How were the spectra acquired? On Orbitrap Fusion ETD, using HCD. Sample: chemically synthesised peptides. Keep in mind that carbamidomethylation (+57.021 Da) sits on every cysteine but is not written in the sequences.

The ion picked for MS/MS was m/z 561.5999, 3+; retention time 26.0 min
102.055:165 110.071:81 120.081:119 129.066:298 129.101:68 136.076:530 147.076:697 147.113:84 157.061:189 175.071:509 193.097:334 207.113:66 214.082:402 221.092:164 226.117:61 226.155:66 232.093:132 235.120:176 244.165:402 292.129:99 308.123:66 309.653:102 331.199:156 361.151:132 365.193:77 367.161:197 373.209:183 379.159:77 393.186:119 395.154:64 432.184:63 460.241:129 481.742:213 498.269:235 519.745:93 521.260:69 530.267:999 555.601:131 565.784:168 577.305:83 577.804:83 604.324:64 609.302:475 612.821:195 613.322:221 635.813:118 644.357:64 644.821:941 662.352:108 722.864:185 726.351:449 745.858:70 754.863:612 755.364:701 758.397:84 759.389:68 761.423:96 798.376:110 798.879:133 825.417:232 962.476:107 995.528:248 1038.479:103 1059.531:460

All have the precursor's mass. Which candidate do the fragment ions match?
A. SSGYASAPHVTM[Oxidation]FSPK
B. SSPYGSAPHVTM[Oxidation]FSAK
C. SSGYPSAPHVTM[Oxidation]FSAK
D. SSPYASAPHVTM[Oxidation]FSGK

Final answer: A, SSGYASAPHVTM[Oxidation]FSPK. A count of matched b and y ions gives 17 for A, 4 for B, 8 for C and 5 for D.

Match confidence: confident, 99%
Fragment assignments:
- 110.071: imm. H
- 120.081: imm. F
- 129.101: y1-H2O
- 136.076: imm. Y
- 147.076: a2
- 147.113: y1
- 157.061: b2-H2O
- 175.071: b2
- 193.097: int GY-CO
- 214.082: b3-H2O
- 221.092: int GY
- 226.155: y2-H2O
- 232.093: b3
- 235.120: int PH
- 244.165: y2
- 292.129: int GYA
- 308.123: int SGY
- 331.199: y3
- 367.161: a4
- 379.159: int SGYA
- 393.186: int SAPH
- 395.154: b4
- 481.742: y8++
- 498.269: y9-CH4SO++
- 521.260: y9-H2O++
- 530.267: y9++
- 555.601: prec-H2O+++
- 565.784: y10++
- 577.305: y11-CH4SO++
- 577.804: y11-CH4SO++ iso1
- 609.302: y11++
- 612.821: y12-CH4SO++
- 613.322: y12-CH4SO++ iso1
- 635.813: y12-H2O++
- 644.821: y12++
- 662.352: y6-CH4SO
- 722.864: y14-CH4SO++
- 726.351: y6
- 745.858: y14-H2O++
- 754.863: y14++
- 755.364: y14++ iso1
- 761.423: y7-CH4SO
- 798.376: y15++
- 798.879: y15++ iso1
- 825.417: y7
- 962.476: y8
- 995.528: y9-CH4SO
- 1059.531: y9